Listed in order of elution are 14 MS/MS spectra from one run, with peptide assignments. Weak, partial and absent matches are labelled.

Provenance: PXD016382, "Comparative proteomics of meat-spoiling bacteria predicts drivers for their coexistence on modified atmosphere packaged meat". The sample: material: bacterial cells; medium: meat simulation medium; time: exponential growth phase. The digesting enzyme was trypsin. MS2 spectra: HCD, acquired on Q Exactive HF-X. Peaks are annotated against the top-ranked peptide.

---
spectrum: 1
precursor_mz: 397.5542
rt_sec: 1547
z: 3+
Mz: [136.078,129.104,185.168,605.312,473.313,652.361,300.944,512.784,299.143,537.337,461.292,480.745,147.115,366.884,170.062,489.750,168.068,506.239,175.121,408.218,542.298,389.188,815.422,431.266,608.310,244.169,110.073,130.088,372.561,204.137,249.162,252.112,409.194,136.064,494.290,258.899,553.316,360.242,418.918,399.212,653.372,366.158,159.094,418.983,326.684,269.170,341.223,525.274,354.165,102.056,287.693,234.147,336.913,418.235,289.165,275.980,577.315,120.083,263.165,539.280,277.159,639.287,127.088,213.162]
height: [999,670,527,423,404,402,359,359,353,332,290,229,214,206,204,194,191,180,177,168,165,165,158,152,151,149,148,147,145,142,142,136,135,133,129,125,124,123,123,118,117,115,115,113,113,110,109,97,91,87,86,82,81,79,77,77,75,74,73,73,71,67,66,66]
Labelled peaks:
- 147.115: y_1
- 244.169: y_2
- 537.337: y_4
- 269.170: y_4++
- 652.361: y_5
- 326.684: y_5++
- 815.422: y_6
- 408.218: y_6++
- 489.750: y_7++
- 213.162: b_2
- 129.104: y_1-H2O
- 130.088: y_1-NH3
- 185.168: a_2
- 110.073: H immonium
- 136.078: Y immonium
Matches:
#1 VIYYN(deam)HRPK (confidence 99%)
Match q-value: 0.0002
Neutral mass: 1189.641 Da

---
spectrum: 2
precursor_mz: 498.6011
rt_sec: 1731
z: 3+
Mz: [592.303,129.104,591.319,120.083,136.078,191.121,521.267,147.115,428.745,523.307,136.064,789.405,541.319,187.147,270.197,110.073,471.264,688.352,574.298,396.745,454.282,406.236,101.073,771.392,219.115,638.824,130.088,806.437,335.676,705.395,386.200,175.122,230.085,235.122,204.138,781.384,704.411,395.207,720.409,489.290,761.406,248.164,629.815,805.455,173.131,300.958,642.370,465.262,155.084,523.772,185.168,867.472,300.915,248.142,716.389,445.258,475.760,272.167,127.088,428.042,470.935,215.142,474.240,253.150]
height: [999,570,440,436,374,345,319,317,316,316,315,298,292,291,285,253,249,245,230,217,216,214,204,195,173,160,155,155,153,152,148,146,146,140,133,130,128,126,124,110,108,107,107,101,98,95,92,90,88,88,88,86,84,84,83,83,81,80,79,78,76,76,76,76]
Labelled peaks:
- 147.115: y_1
- 248.164: y_2
- 406.236: y_4
- 521.267: y_5
- 592.303: y_6
- 705.395: y_7
- 806.437: y_8
- 270.197: b_2
- 454.282: b_4
- 541.319: b_5
- 688.352: b_6
- 789.405: b_7
- 395.207: b_7++
- 129.104: y_1-H2O
- 130.088: y_1-NH3
- 574.298: y_6-H2O
- 127.088: b_2-NH3++
- 175.122: b_3-H2O++
- 523.307: b_5-H2O
- 335.676: b_6-H2O++
- 771.392: b_7-H2O
- 386.200: b_7-H2O++
- 761.406: a_7
Matches:
#1 RIPSSM(ox)TIAN(deam)GTTK (confidence 90%)
Protein match: asparagine synthase (glutamine-hydrolyzing) (asnB, A0A1D2LRT6)
Neutral mass: 1492.781 Da

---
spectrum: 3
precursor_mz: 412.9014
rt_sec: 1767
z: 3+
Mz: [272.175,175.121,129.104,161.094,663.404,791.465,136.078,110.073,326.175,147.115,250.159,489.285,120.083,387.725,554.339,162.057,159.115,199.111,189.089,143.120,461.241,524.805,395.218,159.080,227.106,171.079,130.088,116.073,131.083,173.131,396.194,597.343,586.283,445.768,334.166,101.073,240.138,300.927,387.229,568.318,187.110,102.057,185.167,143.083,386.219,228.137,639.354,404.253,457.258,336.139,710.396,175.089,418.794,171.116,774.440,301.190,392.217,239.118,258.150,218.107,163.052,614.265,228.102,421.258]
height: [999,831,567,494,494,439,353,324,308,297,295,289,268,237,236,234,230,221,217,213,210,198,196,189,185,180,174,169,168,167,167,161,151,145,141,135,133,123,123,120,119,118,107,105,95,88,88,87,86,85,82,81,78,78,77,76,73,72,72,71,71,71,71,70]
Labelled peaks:
- 175.121: y_1
- 421.258: y_3
- 663.404: y_5
- 791.465: y_6
- 445.768: y_7++
- 489.285: y_8++
- 524.805: y_9++
- 568.318: y_10++
- 189.089: b_2
- 774.440: y_6-NH3
- 387.725: y_6-NH3++
- 171.079: b_2-H2O
- 161.094: a_2
- 240.138: int. ASV-H2O
- 258.150: int. ASV
- 101.073: Q immonium
- 120.083: F immonium
Matches:
#1 TSASVQGK(cam)FVR (confidence 75%)
#2 something unlisted (confidence 25%)
Neutral mass: 1235.682 Da

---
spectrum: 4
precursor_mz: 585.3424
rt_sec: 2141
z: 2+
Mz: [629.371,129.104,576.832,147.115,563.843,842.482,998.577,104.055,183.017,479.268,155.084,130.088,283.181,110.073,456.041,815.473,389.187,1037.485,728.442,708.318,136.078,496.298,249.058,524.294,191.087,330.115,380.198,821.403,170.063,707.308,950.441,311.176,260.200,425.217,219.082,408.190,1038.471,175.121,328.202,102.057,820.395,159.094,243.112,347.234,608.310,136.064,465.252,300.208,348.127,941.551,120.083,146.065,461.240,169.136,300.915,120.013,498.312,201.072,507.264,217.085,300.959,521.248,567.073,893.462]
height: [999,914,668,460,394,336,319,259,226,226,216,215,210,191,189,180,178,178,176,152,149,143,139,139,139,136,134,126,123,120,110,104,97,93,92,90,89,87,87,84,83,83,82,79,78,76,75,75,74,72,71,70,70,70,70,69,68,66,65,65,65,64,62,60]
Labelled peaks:
- 147.115: y_1
- 260.200: y_2
- 347.234: y_3
- 629.371: y_6
- 728.442: y_7
- 842.482: y_8
- 941.551: y_9
- 998.577: y_10
- 328.202: b_3
- 129.104: y_1-H2O
- 130.088: y_1-NH3
- 311.176: b_3-NH3
- 425.217: b_4-NH3
- 524.294: b_5-NH3
- 893.462: b_9-NH3
- 300.208: a_3
- 576.832: precursor-NH3++
Matches:
#1 (carb)-KGVNVPNASIK (confidence 90%)
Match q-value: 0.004
Protein match: Pyruvate kinase (pyk, A0A1D2LXA8)
Neutral mass: 1168.670 Da

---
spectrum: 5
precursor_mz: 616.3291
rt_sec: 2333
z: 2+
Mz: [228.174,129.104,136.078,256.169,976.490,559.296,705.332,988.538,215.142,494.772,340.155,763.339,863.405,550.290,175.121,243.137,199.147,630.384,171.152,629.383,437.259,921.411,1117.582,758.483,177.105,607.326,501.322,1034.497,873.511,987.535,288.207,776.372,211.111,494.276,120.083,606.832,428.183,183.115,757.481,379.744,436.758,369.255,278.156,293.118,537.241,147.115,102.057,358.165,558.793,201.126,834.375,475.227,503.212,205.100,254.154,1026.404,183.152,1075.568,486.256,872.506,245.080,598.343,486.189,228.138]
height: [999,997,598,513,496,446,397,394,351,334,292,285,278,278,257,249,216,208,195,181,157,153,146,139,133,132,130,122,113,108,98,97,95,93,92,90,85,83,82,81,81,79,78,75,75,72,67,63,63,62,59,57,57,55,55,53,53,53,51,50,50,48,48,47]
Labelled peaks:
- 147.115: y_1
- 278.156: y_2
- 537.241: y_5
- 705.332: y_7
- 776.372: y_8
- 863.405: y_9
- 976.490: y_10
- 1075.568: y_11
- 256.169: b_2
- 369.255: b_3
- 129.104: a_1
- 228.174: a_2
- 607.326: precursor-H2O++
- 428.183: int. PASGD
Matches:
#1 (cam)-VVISAPASGDMK (confidence 60%)
#2 something unlisted (confidence 40%)
Neutral mass: 1230.644 Da

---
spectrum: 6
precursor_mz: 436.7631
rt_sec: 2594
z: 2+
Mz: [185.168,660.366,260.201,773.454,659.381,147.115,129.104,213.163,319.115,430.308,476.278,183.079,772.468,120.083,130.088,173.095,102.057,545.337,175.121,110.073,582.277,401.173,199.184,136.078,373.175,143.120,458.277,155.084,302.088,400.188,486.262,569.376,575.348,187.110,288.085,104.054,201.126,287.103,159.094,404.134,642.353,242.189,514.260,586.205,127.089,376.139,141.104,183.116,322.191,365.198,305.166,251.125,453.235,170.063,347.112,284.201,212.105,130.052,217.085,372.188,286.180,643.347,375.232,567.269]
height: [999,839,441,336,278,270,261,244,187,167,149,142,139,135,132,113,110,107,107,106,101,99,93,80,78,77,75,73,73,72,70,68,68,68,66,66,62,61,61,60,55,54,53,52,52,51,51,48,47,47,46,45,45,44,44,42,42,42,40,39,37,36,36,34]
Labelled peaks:
- 147.115: y_1
- 260.201: y_2
- 430.308: y_4
- 545.337: y_5
- 660.366: y_6
- 773.454: y_7
- 213.163: b_2
- 129.104: y_1-H2O
- 130.088: y_1-NH3
- 242.189: y_2-H2O
- 642.353: y_6-H2O
- 185.168: a_2
- 284.201: int. GIL
- 288.085: int. N(deam)DG
- 401.173: int. LN(deam)DG
Matches:
#1 VLN(deam)DGILK (confidence 99%)
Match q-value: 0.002
Protein match: Pyruvate kinase (pyk, A0A1D2LXA8)
Neutral mass: 871.512 Da

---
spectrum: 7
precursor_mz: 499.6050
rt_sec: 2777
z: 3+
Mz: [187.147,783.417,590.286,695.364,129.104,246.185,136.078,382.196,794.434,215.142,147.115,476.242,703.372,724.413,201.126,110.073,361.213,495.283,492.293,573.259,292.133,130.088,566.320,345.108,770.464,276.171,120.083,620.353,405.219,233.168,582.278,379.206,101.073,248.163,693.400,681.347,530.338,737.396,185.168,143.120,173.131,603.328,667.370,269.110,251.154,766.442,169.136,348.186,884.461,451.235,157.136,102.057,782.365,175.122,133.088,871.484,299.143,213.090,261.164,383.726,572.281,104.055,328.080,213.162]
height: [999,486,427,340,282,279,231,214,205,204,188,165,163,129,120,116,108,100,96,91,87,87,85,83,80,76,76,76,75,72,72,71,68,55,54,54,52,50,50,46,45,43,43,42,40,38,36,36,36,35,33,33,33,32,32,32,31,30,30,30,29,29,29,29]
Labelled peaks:
- 147.115: y_1
- 246.185: y_2
- 361.213: y_3
- 476.242: y_4
- 590.286: y_5
- 703.372: y_6
- 382.196: b_3
- 495.283: b_4
- 566.320: b_5
- 695.364: b_6
- 348.186: b_6++
- 794.434: b_7
- 129.104: y_1-H2O
- 130.088: y_1-NH3
- 572.281: y_5-H2O
- 573.259: y_5-NH3
- 667.370: a_6
- 766.442: a_7
- 345.108: int. NN(deam)D
- 451.235: int. HIAE
- 102.057: E immonium
- 104.055: M immonium
- 110.073: H immonium
Matches:
#1 IMHIAEVLNN(deam)DVK (confidence 98%)
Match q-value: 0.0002
Protein match: Iron-sulfur oxidase component (lutA, A0A1D2K8Z4)
Neutral mass: 1495.793 Da

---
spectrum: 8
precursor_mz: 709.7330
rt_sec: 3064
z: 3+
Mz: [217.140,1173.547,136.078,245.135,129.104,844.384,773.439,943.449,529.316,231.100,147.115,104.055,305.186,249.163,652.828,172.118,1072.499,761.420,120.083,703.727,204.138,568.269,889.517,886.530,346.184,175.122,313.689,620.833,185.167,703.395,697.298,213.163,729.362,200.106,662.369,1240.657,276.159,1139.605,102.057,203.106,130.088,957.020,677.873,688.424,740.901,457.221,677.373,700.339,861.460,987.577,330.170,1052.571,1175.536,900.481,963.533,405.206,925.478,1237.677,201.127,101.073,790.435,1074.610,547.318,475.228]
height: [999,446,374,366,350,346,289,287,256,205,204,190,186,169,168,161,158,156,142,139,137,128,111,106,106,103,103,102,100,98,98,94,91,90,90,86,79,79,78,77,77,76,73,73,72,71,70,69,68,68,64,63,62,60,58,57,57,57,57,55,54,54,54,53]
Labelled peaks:
- 147.115: y_1
- 204.138: y_2
- 305.186: y_3
- 547.318: y_5
- 761.420: y_7
- 889.517: y_8
- 1052.571: y_9
- 1139.605: y_10
- 1240.657: y_11
- 620.833: y_11++
- 677.373: y_12++
- 529.316: b_5
- 313.689: b_6++
- 773.439: b_7
- 886.530: b_8
- 987.577: b_9
- 1074.610: b_10
- 1237.677: b_11
- 740.901: b_13++
- 790.435: b_14++
- 129.104: y_1-H2O
- 130.088: y_1-NH3
- 703.395: precursor-H2O+++
- 703.727: precursor-NH3+++
- 102.057: E immonium
- 120.083: F immonium
- 136.078: Y immonium
- 677.873: y_12++ 13C
Matches:
#1 RLTSAPFLTSYKDVLETGK isolated at M+1 (confidence 99%)
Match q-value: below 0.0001
Protein match: tRNA (guanine-N(7)-)-methyltransferase (trmB, A0A1D2L712)
Neutral mass: 2126.177 Da (M+1 peak)

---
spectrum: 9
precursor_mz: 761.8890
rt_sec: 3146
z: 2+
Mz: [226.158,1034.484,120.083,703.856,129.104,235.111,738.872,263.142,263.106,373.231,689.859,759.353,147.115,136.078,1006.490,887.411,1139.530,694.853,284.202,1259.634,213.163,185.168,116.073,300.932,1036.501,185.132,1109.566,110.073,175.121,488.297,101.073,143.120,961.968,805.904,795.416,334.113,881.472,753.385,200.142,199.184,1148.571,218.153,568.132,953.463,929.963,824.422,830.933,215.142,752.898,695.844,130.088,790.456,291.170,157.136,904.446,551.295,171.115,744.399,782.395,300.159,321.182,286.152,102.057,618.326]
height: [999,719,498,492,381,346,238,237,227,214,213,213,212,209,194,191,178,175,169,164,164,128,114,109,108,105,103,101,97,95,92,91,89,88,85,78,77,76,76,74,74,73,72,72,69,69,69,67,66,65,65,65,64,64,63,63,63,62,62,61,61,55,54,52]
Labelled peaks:
- 116.073: y_1
- 263.142: y_2
- 488.297: y_4
- 286.152: b_2
- 759.353: b_6
- 887.411: b_7
- 1034.484: b_8
- 1259.634: b_10
- 703.856: b_11++
- 373.231: y_3-H2O
- 694.853: b_11-H2O++
- 1006.490: a_8
- 101.073: Q immonium
- 102.057: E immonium
- 120.083: F immonium
Matches:
#1 REPNFDQFPKFP isolated at M+1 (confidence 99%)
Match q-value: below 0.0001
Protein match: 1,4-dihydroxy-2-naphthoyl-CoA synthase (menB, A0A1D2LP08)
Neutral mass: 1521.763 Da (M+1 peak)

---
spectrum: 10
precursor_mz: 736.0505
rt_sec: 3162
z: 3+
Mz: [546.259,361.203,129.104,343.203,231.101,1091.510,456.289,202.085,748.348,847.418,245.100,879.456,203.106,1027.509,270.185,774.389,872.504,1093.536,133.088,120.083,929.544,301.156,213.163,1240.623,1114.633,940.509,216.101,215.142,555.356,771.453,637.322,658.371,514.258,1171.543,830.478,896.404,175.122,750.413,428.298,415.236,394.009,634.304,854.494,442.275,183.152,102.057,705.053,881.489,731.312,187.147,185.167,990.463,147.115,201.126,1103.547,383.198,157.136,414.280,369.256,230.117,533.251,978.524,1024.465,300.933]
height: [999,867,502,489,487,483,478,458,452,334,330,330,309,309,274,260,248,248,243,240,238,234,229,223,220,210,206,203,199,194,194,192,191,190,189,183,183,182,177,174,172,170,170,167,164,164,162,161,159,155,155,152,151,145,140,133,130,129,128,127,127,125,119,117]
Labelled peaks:
- 175.122: y_1
- 361.203: y_2
- 533.251: y_4
- 634.304: y_5
- 748.348: y_6
- 847.418: y_7
- 1091.510: y_9
- 546.259: y_9++
- 774.389: y_13++
- 658.371: b_6
- 771.453: b_7
- 872.504: b_8
- 1114.633: b_10
- 1027.509: y_9-CH4SO
- 514.258: y_9-CH4SO++
- 854.494: b_8-H2O
- 102.057: E immonium
Matches:
#1 LKEGMVITIEPM(ox)VNTGDWR isolated at M+1 (confidence 95%)
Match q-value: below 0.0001
Protein match: Methionine aminopeptidase (mapA, A0A2X0QEF2)
Neutral mass: 2205.130 Da (M+1 peak)

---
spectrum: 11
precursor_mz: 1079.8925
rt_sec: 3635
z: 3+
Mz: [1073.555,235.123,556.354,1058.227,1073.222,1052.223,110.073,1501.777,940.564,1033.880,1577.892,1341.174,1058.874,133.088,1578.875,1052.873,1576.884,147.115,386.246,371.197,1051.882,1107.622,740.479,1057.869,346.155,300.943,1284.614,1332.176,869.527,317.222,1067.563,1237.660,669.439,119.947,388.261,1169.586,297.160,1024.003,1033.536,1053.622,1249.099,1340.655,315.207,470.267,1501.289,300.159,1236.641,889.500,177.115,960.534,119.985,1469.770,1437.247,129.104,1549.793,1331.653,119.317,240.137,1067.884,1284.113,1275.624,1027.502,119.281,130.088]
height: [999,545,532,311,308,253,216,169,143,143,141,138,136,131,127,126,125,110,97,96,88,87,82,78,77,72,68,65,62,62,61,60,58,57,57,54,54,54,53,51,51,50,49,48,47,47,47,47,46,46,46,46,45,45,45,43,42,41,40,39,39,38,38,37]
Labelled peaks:
- 147.115: y_1
- 317.222: y_3
- 388.261: y_4
- 556.354: y_6
- 669.439: y_7
- 740.479: y_8
- 869.527: y_9
- 940.564: y_10
- 1437.247: y_26++
- 1501.777: y_27++
- 235.123: b_2
- 1249.099: b_21++
- 1284.614: b_22++
- 129.104: y_1-H2O
- 130.088: y_1-NH3
- 1469.770: y_27-CH4SO++
- 346.155: b_3-H2O
- 1275.624: b_22-H2O++
- 1058.227: precursor-CH4SO+++
- 1073.555: precursor-H2O+++
- 240.137: int. PAA
- 297.160: int. PAAG
- 371.197: int. QEI
- 110.073: H immonium
Matches:
#1 HPETN(deam)EVM(ox)IRPDELFTQEIAEAIPAAGIK isolated at M+1 (confidence 60%)
#2 HPETNEVM(ox)IRPDELFTQ(deam)EIAEAIPAAGIK isolated at M+1 (confidence 25%)
Protein match: DNA-directed RNA polymerase subunit beta' (rpoC, P77839)
Neutral mass: 3236.656 Da (M+1 peak)

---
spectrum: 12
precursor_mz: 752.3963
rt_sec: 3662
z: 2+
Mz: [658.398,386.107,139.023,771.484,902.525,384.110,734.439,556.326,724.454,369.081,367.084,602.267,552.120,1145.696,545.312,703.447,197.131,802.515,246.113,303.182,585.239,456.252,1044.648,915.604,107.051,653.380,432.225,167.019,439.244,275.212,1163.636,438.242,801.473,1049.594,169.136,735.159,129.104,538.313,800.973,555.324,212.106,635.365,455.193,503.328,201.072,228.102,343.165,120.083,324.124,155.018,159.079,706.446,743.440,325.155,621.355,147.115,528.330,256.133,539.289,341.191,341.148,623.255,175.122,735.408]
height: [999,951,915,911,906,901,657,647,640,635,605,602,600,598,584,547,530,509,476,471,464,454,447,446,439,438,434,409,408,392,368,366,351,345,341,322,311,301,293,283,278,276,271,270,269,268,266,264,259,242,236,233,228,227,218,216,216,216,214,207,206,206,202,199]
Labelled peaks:
- 175.122: y_1
- 303.182: y_2
- 432.225: y_3
- 545.312: y_4
- 658.398: y_5
- 771.484: y_6
- 902.525: y_7
- 1049.594: y_8
- 1163.636: y_9
- 212.106: b_2
- 341.148: b_3
- 455.193: b_4
- 602.267: b_5
- 324.124: b_3-NH3
- 585.239: b_5-NH3
- 120.083: F immonium
Matches:
#1 (+26)-QGENFMILLEQR (confidence 90%)
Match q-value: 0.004
Protein match: Small ribosomal subunit protein uS4 (rpsD, A0A1D2KMZ7)
Neutral mass: 1502.778 Da

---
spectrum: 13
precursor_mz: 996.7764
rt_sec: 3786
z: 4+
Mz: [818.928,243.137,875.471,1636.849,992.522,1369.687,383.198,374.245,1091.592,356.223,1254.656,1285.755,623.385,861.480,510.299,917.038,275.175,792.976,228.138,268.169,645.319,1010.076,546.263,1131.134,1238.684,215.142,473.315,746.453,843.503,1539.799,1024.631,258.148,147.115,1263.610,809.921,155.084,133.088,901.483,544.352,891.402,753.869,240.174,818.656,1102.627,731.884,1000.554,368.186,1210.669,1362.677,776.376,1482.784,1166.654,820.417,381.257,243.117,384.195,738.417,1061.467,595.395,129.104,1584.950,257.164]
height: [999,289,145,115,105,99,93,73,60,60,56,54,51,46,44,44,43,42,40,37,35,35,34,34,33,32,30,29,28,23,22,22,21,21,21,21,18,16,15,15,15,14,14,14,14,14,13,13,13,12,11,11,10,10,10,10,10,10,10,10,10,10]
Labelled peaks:
- 1024.631: y_10
- 1584.950: y_15
- 792.976: y_15++
- 843.503: y_16++
- 917.038: y_17++
- 1010.076: y_18++
- 1102.627: y_20++
- 1131.134: y_21++
- 1166.654: y_22++
- 1238.684: y_24++
- 1061.467: b_12-H2O
Matches:
#1 LGASEMSGGSTTISNIGSAGGQWFTPVINHPEVAILGIGR isolated at M+2 (confidence 60%)
#2 something unlisted (confidence 40%)
Neutral mass: 3983.076 Da (M+2 peak)

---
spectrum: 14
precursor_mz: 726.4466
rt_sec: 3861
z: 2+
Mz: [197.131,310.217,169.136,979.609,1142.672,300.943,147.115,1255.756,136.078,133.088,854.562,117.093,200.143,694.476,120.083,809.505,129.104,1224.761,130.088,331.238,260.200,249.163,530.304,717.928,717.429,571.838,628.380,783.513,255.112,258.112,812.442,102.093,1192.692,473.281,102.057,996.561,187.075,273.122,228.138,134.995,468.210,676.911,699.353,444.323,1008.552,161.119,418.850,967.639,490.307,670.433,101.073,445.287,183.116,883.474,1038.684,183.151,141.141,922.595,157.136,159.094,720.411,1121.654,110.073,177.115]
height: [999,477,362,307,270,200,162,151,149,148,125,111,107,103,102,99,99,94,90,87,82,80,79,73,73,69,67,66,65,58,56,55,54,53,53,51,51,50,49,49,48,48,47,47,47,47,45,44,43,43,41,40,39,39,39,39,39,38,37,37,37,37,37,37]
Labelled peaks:
- 147.115: y_1
- 260.200: y_2
- 331.238: y_3
- 444.323: y_4
- 694.476: y_6
- 809.505: y_7
- 922.595: y_8
- 979.609: y_9
- 490.307: y_9++
- 1142.672: y_10
- 571.838: y_10++
- 1255.756: y_11
- 628.380: y_11++
- 197.131: b_2
- 310.217: b_3
- 473.281: b_4
- 530.304: b_5
- 1121.654: b_10
- 1192.692: b_11
- 129.104: y_1-H2O
- 130.088: y_1-NH3
- 169.136: a_2
- 445.287: a_4
- 717.928: precursor-NH3++
- 110.073: H immonium
- 136.078: Y immonium
Matches:
#1 (+26)-VALYGIDHLIALK (confidence 65%)
#2 something unlisted (confidence 35%)
Neutral mass: 1450.879 Da